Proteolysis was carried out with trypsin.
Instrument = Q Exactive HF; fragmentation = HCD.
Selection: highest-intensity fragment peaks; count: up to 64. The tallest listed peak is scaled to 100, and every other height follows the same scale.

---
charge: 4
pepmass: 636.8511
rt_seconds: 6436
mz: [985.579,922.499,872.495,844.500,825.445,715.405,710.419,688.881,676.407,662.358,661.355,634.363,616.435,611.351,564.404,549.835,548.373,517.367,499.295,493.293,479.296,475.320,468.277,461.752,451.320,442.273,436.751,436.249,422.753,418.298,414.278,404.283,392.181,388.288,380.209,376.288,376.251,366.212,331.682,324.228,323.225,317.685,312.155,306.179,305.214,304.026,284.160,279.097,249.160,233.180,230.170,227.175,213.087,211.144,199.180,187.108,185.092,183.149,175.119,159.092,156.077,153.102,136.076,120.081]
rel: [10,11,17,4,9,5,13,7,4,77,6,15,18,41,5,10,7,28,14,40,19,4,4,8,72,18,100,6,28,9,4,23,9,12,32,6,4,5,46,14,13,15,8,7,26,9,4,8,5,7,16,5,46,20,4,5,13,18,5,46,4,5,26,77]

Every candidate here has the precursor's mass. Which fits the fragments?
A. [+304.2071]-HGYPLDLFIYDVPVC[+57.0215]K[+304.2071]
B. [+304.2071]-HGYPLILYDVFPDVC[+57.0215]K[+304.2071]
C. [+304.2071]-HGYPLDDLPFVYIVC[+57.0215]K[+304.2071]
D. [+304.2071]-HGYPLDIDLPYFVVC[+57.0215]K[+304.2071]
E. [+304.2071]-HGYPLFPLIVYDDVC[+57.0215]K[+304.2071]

Choice B, [+304.2071]-HGYPLILYDVFPDVC[+57.0215]K[+304.2071]. Matching b and y ions: 11 for A, 18 for B, 11 for C, 11 for D and 12 for E.

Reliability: 99%
Peak annotations:
- 120.081: imm. F
- 136.076: imm. Y
- 183.149: int PL-CO
- 185.092: int PD-CO
- 199.180: int LI-CO
- 211.144: int PL
- 213.087: int PD
- 227.175: int LI
- 279.097: int YD
- 305.214: whole tag
- 306.179: y2++
- 312.155: int PDV
- 324.228: int PLI
- 331.682: b3++
- 380.209: b4++
- 392.181: int LYD
- 414.278: a1+
- 436.751: b5++
- 442.273: b1+
- 451.320: y1+
- 461.752: y5++
- 493.293: b6++
- 499.295: b2+
- 549.835: b7++
- 611.351: y2+
- 634.363: a3+
- 662.358: b3+
- 688.881: b9++
- 710.419: y3+
- 715.405: int PLILYD
- 825.445: y4+
- 844.500: a5+
- 872.495: b5+
- 922.499: y5+
- 985.579: b6+